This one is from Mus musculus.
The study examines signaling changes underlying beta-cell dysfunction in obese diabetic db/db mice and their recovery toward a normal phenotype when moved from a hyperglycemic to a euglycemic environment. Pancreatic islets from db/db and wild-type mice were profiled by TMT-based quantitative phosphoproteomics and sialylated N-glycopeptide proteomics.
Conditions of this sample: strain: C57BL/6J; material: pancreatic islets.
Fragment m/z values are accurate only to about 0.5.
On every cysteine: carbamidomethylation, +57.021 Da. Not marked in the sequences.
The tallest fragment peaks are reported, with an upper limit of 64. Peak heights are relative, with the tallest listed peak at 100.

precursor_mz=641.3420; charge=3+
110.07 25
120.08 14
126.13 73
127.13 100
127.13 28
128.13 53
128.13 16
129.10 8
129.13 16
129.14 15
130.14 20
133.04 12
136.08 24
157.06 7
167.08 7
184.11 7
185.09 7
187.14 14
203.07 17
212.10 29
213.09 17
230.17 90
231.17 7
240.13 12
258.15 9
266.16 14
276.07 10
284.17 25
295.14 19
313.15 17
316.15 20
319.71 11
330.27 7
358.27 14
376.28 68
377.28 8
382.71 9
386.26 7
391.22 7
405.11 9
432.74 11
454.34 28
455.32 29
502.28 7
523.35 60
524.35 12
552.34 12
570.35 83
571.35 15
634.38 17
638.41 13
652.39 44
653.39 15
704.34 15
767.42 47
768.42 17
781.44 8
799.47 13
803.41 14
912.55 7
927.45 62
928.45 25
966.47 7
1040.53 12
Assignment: TQKITKFIT[+79.9663]FDMKLK
P(correct): 0.70
Alternatives: TQKIT[+79.9663]KFITFDMKLK, probability 0.20
Fragment annotation (first sequence):
b2	230.17
b2-H2O	212.10
b4-NH3	454.34
y1-NH3	130.14
y5	634.38
b3	358.27
F immonium	120.08
y7-H3PO4++	432.74
y6	781.44
a3	330.27
y4-NH3	502.28
y6++	391.22